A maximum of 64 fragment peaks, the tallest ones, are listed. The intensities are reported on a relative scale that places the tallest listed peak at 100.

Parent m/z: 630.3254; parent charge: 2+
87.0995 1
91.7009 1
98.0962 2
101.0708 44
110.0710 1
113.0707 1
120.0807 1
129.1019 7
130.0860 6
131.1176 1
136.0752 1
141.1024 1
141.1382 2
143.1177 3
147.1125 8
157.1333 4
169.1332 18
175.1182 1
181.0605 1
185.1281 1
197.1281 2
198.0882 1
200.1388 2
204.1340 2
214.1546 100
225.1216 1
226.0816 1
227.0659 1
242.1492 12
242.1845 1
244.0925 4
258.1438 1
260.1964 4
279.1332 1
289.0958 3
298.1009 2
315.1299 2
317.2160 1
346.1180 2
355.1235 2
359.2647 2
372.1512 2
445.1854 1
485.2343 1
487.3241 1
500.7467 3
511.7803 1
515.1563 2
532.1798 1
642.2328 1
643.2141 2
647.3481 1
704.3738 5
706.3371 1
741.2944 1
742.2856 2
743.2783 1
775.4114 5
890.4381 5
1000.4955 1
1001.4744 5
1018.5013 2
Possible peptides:
#1 [Carbamidomethyl]-AIQDAGC[Carbamidomethyl]QVLK: 65%
#2 something unlisted: 35%
Measured neutral mass: 1258.636 Da
Interpreted peaks:
87.0995 1 ?
91.7009 1 ?
98.0962 2 ?
101.0708 44 a1
110.0710 1 ?
113.0707 1 ?
120.0807 1 ?
129.1019 7 y1-H2O
130.0860 6 y1-NH3
131.1176 1 ?
136.0752 1 ?
141.1024 1 ?
141.1382 2 ?
143.1177 3 ?
147.1125 8 y1
157.1333 4 ?
169.1332 18 ?
175.1182 1 ?
181.0605 1 ?
185.1281 1 ?
197.1281 2 ?
198.0882 1 ?
200.1388 2 ?
204.1340 2 ?
214.1546 100 a2
225.1216 1 ?
226.0816 1 ?
227.0659 1 ?
242.1492 12 b2
242.1845 1 y2-H2O
244.0925 4 QD internal
258.1438 1 ?
260.1964 4 y2
279.1332 1 ?
289.0958 3 C[Carbamidomethyl]Q internal
298.1009 2 ?
315.1299 2 QDA internal
317.2160 1 ?
346.1180 2 GC[Carbamidomethyl]Q internal
355.1235 2 ?
359.2647 2 y3
372.1512 2 QDAG internal
445.1854 1 GC[Carbamidomethyl]QV internal
485.2343 1 b4
487.3241 1 y4
500.7467 3 y9-H2O^2
511.7803 1 ?
515.1563 2 ?
532.1798 1 ?
642.2328 1 ?
643.2141 2 ?
647.3481 1 y5
704.3738 5 y6
706.3371 1 ?
741.2944 1 ?
742.2856 2 ?
743.2783 1 ?
775.4114 5 y7
890.4381 5 y8
1000.4955 1 ?
1001.4744 5 y9-NH3
1018.5013 2 y9

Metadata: The proteins were cleaved with trypsin. Acquired with HCD fragmentation.